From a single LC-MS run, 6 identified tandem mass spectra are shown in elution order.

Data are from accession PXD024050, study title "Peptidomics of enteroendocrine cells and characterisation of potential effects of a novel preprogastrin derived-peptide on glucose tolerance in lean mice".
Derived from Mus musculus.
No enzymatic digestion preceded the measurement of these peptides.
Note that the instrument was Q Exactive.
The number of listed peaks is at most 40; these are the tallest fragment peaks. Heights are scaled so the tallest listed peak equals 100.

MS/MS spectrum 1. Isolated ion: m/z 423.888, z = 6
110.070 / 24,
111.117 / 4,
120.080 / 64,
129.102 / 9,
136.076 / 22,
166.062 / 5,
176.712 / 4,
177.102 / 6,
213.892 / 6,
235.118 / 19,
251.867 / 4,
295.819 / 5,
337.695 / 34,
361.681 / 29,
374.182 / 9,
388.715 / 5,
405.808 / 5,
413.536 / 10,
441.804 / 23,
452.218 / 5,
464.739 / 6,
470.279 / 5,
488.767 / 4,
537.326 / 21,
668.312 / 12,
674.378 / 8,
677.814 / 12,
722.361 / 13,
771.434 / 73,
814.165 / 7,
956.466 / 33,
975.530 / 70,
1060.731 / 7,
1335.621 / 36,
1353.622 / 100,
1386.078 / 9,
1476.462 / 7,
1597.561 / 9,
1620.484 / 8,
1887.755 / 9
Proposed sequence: ARELHDPHYFSPIGFPHKRPH
Confidence in the match: fairly high, 90%
Alternatives: -
Explained intensity: 76%
Peak assignments:
110.070	H immonium
120.080	F immonium
136.076	Y immonium
235.118	y2-H2O
337.695	y5++
361.681	b6++
470.279	b4
537.326	y4
668.312	b11-H2O++
674.378	y5
722.361	b6
771.434	y6
956.466	b8
975.530	y8
1335.621	b11-H2O
1353.622	b11

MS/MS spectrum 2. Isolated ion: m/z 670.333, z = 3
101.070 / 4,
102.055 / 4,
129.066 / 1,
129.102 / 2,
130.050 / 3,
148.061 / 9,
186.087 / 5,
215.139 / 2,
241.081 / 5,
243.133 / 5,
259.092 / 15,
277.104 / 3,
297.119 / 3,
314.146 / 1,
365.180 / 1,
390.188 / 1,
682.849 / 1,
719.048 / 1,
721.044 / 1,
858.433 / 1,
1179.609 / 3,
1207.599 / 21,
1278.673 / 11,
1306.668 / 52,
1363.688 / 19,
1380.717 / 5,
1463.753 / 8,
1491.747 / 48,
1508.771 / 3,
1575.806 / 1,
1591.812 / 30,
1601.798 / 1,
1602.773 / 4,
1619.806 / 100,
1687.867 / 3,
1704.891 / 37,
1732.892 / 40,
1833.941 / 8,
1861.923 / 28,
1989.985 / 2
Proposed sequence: YARVC(cam)RSGSGLVGQQLEE
Confidence in the match: fairly high, 90%
Alternatives: -
Explained intensity: 94%
Peak assignments:
101.070	Q immonium
102.055	E immonium
130.050	y1-H2O
148.061	y1
186.087	internal GQ
215.139	internal LE-CO
243.133	internal LE
259.092	y2-H2O
277.104	y2
314.146	internal GQQ
390.188	y3
858.433	b16-NH3++
1179.609	a11
1207.599	b11
1278.673	a12
1306.668	b12
1363.688	b13
1463.753	a14
1491.747	b14
1591.812	a15
1601.798	b15-H2O
1602.773	b15-NH3
1619.806	b15
1704.891	a16
1732.892	b16
1833.941	a17
1861.923	b17

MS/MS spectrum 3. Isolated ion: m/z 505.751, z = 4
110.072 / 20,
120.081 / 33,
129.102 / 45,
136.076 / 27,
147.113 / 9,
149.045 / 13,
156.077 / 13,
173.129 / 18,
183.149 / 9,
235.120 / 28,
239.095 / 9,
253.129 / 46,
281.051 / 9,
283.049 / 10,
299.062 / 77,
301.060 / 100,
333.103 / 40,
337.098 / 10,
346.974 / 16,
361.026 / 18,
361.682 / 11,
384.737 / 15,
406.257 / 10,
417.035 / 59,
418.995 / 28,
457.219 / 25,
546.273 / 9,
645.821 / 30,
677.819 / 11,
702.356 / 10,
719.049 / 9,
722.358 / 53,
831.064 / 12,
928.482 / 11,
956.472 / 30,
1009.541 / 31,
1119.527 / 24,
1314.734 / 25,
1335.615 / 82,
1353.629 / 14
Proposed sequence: ARELHDPHYFSPIGFPH
Confidence in the match: fairly high, 90%
Alternatives: -
Explained intensity: 39%
Peak assignments:
110.072	H immonium
120.081	F immonium
136.076	Y immonium
156.077	y1
235.120	y2-H2O
253.129	y2
361.682	b6++
457.219	y4
722.358	b6
956.472	b8
1119.527	b9
1335.615	b11-H2O
1353.629	b11

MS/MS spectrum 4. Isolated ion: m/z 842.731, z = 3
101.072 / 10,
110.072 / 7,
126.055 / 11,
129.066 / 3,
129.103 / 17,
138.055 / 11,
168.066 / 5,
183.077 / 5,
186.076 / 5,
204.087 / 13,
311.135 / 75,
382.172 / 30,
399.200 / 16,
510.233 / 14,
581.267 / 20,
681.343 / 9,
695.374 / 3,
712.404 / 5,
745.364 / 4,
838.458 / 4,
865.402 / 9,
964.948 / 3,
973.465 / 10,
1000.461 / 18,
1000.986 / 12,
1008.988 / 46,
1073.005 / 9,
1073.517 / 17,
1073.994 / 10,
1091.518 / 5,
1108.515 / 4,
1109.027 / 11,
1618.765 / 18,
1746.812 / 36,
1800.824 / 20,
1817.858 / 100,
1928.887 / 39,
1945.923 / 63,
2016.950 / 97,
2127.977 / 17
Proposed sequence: (pyro)-QAQAQAQAQEETC(cam)IMAPRERIN
Confidence in the match: fairly high, 90%
Alternatives: -
Explained intensity: 82%
Peak assignments:
101.072	Q immonium
183.077	b2
311.135	b3
382.172	b4
399.200	internal AQAQ
510.233	b5
581.267	b6
745.364	y12++
838.458	y7-NH3
865.402	y14-NH3++
964.948	y16-NH3++
973.465	y16++
1000.461	y17-NH3++
1008.988	y17++
1073.005	y18++
1108.515	y19++
1618.765	y13
1746.812	y14
1800.824	y15-NH3
1817.858	y15
1928.887	y16-NH3
1945.923	y16
2016.950	y17
2127.977	y18-NH3

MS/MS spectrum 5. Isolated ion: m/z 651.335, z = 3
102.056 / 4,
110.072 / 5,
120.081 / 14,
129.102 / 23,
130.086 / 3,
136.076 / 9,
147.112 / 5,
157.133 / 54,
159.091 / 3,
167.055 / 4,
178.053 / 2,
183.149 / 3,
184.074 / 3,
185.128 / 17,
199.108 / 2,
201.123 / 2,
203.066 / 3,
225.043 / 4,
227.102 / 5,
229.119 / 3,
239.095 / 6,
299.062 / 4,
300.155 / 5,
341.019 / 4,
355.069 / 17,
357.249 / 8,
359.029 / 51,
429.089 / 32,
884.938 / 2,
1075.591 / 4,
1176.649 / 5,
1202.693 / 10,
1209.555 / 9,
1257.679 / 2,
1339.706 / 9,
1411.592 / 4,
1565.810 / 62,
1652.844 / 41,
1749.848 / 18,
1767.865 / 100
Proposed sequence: AIDSPEYTWVRYNPLK
Confidence in the match: high, 99%
Alternatives: -
Explained intensity: 69%
Peak assignments:
102.056	E immonium
129.102	y1-H2O
130.086	y1-NH3
136.076	Y immonium
147.112	y1
157.133	a2
159.091	W immonium
185.128	b2
199.108	internal PE-CO
201.123	internal ID-CO
203.066	internal DS
227.102	internal PE
229.119	internal ID
300.155	b3
357.249	y3
1075.591	y8
1176.649	y9
1339.706	y10
1565.810	y12
1652.844	y13
1749.848	y14-H2O
1767.865	y14

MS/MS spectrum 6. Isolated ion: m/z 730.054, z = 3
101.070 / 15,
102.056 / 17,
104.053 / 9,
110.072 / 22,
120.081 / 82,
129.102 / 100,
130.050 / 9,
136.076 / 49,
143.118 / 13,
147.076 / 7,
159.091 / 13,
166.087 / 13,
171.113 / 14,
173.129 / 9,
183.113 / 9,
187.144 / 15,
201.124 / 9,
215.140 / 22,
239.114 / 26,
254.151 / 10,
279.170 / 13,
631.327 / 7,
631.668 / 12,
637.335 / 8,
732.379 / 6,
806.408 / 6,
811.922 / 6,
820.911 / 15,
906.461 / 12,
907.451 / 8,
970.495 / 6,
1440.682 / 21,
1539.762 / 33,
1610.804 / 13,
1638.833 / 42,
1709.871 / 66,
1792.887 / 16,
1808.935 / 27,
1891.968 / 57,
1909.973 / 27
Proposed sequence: THSEDDKDLSKIAVVAVTIF
Confidence in the match: fairly high, 90%
Alternatives: -
Explained intensity: 60%
Peak assignments:
102.056	E immonium
110.072	H immonium
120.081	F immonium
143.118	internal AV-CO
166.087	y1
171.113	internal AV
173.129	internal LS-CO
183.113	internal LS-H2O
187.144	internal TI-CO
201.124	internal LS
215.140	internal TI
239.114	b2
279.170	y2
1539.762	b14
1638.833	b15
1709.871	b16
1808.935	b17
1891.968	b18-H2O
1909.973	b18